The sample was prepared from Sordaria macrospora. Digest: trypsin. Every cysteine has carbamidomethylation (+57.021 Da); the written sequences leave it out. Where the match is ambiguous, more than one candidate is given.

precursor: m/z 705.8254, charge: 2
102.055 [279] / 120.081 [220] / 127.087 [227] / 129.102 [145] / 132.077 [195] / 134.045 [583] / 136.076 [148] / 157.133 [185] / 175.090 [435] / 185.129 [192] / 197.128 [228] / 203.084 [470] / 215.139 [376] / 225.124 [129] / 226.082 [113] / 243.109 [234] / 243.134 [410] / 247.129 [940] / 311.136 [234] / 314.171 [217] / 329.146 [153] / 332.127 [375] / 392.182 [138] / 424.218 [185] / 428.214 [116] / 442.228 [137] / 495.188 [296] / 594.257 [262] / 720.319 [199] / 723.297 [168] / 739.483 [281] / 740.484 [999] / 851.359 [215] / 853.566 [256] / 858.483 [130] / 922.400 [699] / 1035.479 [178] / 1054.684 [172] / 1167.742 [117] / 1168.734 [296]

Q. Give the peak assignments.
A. {"y1": 134.045, "y2": 247.129, "b2": 203.084, "b3": 332.127, "b4": 495.188, "b5": 594.257, "b6": 723.297, "b7": 851.359, "b8": 922.400, "b9": 1035.479, "a2": 175.090, "internal AI-CO": 157.133, "internal AI": 185.129, "internal IE-CO": 215.139, "internal IE-H2O": 225.124, "internal IE": 243.134, "internal EQA-H2O": 311.136, "internal AIE": 314.171, "internal EQA": 329.146, "internal EYV": 392.182, "internal VEQA": 428.214, "internal EQAI": 442.228, "E immonium": 102.055, "Y immonium": 136.076}

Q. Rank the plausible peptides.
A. AMEYVEQAIELD - 0.99

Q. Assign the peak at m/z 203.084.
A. m/z 203.084: b2, the first 2 residues (AM), charge 1+.

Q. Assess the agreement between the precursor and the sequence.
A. By calculation the m/z is 705.8265, which means an error of -1.6 ppm.